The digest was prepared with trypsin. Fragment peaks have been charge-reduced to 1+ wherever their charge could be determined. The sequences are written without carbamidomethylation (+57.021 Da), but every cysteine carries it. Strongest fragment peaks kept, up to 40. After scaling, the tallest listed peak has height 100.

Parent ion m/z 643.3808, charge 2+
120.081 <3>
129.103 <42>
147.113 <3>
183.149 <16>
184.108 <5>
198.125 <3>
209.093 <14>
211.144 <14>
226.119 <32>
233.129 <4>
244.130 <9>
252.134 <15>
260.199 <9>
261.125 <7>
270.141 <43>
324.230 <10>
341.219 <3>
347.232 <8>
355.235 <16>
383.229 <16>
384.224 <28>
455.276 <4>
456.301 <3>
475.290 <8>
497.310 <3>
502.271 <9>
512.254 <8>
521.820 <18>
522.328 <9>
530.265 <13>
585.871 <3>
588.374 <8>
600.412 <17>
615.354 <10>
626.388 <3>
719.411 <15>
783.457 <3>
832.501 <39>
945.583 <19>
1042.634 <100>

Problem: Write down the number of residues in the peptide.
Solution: Residues: 11.

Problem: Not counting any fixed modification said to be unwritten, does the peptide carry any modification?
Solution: No reportable modification.

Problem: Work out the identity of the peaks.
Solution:
147.113,y(1) +K
260.199,y(2) +I
347.232,y(3) +S
475.290,y(4) +Q
588.374,y(5) +L
719.411,y(6) +M
832.501,y(7) +L
945.583,y(8) +L
1042.634,y(9) +P
521.820,y(9)++
585.871,y(10)++ +K
244.130,b(2) +DK
129.103,y(1)-H2O
226.119,b(2)-H2O
183.149,internal-PL-CO
211.144,internal-PL
324.230,internal-PLL

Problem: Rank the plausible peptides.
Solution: DKPLLMLQSIK
How sure: 99%

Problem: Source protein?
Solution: N-alpha-acetyltransferase 15, NatA auxiliary subunit (LOC118271157, A0A9R0DSH6, Spodoptera frugiperda), residues 687 to 697 (not unique: other genes encoding it, 2).